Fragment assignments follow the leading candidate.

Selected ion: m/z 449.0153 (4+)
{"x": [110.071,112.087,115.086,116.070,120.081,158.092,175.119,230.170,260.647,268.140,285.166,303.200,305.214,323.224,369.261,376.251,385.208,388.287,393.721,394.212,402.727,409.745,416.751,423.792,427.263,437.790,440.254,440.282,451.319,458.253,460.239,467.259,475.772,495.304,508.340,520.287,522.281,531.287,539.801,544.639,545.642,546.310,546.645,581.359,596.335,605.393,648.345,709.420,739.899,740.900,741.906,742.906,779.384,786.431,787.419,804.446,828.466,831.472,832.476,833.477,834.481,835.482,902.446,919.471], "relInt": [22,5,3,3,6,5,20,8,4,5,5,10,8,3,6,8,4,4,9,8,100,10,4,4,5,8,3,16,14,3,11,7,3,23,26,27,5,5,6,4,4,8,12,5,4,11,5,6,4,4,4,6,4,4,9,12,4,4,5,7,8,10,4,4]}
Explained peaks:
- 110.071: imm. H
- 112.087: imm. R-NH3
- 120.081: imm. F
- 158.092: y1-NH3
- 175.119: y1
- 260.647: y4++
- 285.166: int QR
- 305.214: whole tag
- 369.261: b1++
- 393.721: y6-H2O++
- 394.212: y6-NH3++
- 402.727: y6++
- 437.790: b2++
- 460.239: y7++
- 495.304: b3++
- 520.287: y4
- 786.431: y6-H2O
- 787.419: y6-NH3
- 804.446: y6
- 902.446: y7-NH3
- 919.471: y7
Putative IDs:
1. [+304.2071]-K[+304.2071]HN[+0.9840]QRPTFR: 0.98
Theoretical neutral mass: 1792.0353 Da | Precursor mass error: -1.8 ppm | Bond coverage: 5 of 8 | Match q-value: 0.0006 | Taxon: Homo sapiens | Neutral mass: 1792.032 Da

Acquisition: organism=Homo sapiens. The digestion used trypsin. Precursors were fragmented using HCD; instrument: Orbitrap Exploris 480.